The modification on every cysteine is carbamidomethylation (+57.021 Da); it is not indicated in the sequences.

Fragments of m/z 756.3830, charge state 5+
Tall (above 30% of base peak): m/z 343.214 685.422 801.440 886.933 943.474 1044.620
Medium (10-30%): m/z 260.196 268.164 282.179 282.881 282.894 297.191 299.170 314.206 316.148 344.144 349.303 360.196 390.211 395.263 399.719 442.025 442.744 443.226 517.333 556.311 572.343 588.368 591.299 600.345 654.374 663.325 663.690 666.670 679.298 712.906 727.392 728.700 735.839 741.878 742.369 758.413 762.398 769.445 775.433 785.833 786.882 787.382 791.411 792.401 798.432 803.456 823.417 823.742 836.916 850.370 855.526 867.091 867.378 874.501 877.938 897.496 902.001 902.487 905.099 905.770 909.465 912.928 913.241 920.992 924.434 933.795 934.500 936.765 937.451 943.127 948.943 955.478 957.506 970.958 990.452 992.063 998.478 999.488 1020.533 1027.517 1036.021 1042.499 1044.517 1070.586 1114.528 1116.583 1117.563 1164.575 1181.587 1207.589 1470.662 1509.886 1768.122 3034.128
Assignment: VMRPAVFTVDTFSAGQGQITVYLDHPDGTREELK (prob. 0.90)
Mods: none | Monoisotopic mass: 3776.8832 Da | Intensity explained: 23% | Bonds covered: 13 of 33 | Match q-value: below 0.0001 | Source protein: Filamin B (FLNB, A0A671XNB6) | Position in protein: 286-319 | Taxon: Sparus aurata | Precursor neutral mass: 3776.879 Da
Peaks accounted for: 260.196 is y2 | 268.164 is int PAV | 299.170 is int GQI | 314.206 is int ITV | 316.148 is int TVD | 442.744 is b8-H2O^2 | 591.299 is y10^2 | 654.374 is b6 | 775.433 is y6 | 786.882 is y13^2 | 787.382 is y13^2 M+1 | 801.440 is b7 | 877.938 is y15-H2O^2 | 886.933 is y15^2 | 902.487 is b8 | 943.474 is y16^2 | 1036.021 is y18^2 | 1044.517 is y9 | 1116.583 is b10 | 1181.587 is y10 | 1207.589 is y22^2

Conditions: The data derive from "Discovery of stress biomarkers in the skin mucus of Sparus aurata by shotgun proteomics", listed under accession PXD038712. Organism(s): Sparus aurata. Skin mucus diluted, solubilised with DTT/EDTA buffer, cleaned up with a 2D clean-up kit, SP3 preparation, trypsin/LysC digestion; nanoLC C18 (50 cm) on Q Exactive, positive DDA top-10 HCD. Sample conditions: material: skin mucus; treatment: hypoxia. Proteins were digested with trypsin. MS used: Q Exactive.